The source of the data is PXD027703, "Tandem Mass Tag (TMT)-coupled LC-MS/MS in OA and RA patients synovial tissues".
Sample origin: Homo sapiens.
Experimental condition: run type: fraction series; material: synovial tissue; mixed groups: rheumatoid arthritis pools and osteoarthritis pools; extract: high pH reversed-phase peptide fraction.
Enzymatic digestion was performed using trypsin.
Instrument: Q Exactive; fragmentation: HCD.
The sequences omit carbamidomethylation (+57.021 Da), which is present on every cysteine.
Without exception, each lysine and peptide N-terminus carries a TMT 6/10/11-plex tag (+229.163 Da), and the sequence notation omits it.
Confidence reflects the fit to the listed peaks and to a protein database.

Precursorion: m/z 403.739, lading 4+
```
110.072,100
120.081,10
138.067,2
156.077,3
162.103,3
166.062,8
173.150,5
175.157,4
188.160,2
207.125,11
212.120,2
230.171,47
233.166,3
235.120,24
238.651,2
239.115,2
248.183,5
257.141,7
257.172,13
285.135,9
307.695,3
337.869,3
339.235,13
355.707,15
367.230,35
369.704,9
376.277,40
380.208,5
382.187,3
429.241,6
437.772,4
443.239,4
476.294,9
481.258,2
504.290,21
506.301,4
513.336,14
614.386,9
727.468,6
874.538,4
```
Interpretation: HHPHFLTHK
Posterior probability: 0.99
Formula: C70[13C]8H116N20[15N]2O15 | Intensity explained: 85% | Bond coverage: 8 of 8 | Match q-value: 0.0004 | Order not fixed by the main ion series: none
Ion assignments: y1 +K = 376.277 | y2 +H = 513.336 | y2++ = 257.172 | y3 +T = 614.386 | y3++ = 307.695 | y4 +L = 727.468 | y5 +F = 874.538 | y5++ = 437.772 | y6++ +H = 506.301 | y6+++ = 337.869 | b1 +H = 367.230 | b2 +H = 504.290 | b4++ +PH = 369.704 | b5++ +F = 443.239 | a1 = 339.235 | a2 = 476.294 | int(HP-CO) = 207.125 | int(HP) = 235.120 | int(TH) = 239.115 | int(HF-CO) = 257.141 | int(HF) = 285.135 | int(PHF) = 382.187 | imm. H = 110.072 | imm. F = 120.081 | tag ion = 230.171